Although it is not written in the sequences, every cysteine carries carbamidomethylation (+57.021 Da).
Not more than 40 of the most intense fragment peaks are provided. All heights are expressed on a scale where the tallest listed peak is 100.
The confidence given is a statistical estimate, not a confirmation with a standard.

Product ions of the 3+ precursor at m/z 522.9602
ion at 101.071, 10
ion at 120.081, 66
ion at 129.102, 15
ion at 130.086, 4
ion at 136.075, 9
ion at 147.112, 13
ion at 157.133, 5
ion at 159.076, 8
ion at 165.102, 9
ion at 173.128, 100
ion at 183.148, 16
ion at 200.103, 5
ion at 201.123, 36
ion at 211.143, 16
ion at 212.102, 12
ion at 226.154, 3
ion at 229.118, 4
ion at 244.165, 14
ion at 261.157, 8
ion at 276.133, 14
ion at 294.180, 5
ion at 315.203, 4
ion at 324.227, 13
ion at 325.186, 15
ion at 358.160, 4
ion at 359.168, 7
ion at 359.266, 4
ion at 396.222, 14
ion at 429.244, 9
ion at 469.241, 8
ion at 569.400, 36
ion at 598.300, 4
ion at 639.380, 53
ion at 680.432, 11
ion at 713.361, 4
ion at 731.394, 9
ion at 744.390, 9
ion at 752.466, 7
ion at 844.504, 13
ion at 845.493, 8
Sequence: LGSPNFAQLPINAPK (prob. 99%)
Modifications: none | Explained intensity: 43% | Cleavages seen: 7 of 14 | Observed mass: 1565.859 Da
Assignments: 101.071 Q immonium | 120.081 F immonium | 129.102 y1-H2O | 130.086 y1-NH3 | 147.112 y1 | 226.154 y2-H2O | 244.165 y2 | 315.203 y3 | 324.227 LPI internal | 325.186 PIN internal | 359.168 PNF internal | 396.222 PINA internal | 429.244 y4 | 469.241 b5 | 598.300 b6-H2O | 639.380 y6 | 752.466 y7

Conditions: The digesting enzyme was trypsin. The instrument used was Q Exactive. Fragment m/z values are singly charged equivalents where a charge could be assigned, and as recorded otherwise.